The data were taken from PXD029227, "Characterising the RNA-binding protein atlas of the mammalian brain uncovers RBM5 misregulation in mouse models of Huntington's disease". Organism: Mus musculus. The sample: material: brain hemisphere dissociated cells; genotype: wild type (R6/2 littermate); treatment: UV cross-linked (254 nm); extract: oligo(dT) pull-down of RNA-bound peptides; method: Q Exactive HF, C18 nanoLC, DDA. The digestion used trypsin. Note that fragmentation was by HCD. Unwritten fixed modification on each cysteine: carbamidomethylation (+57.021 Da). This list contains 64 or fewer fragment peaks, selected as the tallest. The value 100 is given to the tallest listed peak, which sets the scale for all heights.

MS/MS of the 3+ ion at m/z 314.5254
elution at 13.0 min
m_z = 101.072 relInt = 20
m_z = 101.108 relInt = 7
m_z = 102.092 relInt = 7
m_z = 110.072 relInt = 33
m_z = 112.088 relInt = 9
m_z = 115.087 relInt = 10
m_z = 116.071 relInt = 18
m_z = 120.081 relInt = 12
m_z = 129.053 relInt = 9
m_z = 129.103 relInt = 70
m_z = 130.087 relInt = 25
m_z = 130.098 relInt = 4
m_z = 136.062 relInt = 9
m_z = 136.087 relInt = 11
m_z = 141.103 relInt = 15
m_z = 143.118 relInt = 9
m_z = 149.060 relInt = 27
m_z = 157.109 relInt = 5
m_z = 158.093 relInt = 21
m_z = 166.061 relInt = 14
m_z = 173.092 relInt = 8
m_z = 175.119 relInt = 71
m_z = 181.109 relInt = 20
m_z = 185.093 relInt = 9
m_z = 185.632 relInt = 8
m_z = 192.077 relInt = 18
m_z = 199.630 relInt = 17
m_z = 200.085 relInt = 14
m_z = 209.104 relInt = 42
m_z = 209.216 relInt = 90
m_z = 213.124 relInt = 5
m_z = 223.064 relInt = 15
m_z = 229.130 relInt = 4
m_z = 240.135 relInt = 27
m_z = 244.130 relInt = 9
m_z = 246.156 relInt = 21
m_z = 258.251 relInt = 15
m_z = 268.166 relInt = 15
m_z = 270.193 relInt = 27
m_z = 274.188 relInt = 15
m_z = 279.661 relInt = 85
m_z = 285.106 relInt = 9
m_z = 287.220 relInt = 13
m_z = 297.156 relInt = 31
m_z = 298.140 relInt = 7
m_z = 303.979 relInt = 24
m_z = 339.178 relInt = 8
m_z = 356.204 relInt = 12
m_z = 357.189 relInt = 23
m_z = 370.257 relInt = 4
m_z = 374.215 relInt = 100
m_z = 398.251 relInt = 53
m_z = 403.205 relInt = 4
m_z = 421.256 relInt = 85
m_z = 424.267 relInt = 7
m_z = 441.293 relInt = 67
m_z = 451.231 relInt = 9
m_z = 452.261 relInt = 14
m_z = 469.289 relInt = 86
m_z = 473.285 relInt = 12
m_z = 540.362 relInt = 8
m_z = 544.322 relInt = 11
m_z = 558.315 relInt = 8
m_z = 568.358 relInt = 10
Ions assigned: 101.072 immonium Q; 112.088 immonium R-17; 157.109 y1-18; 158.093 y1-17; 175.119 y1; 199.630 b3(2+); 229.130 y2-17; 246.156 y2; 270.193 b2; 356.204 y3-18; 357.189 y3-17; 370.257 a3; 374.215 y3; 398.251 b3; 441.293 a4; 452.261 b4-17; 469.289 b4; 473.285 y4; 540.362 a5; 544.322 y5; 568.358 b5
Putative IDs:
1. RLQAVQAR [0.99]
Modifications: none
Calculated mass: 940.5566 Da
Share of listed intensity explained: 40%
Backbone bonds with an ion: 6 of 7
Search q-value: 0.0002
Protein: E3 ubiquitin-protein ligase HUWE1 (Huwe1, Q7TMY8)
Protein positions: 273-280
Taxon: Mus musculus
Order taken from the database: R1-L2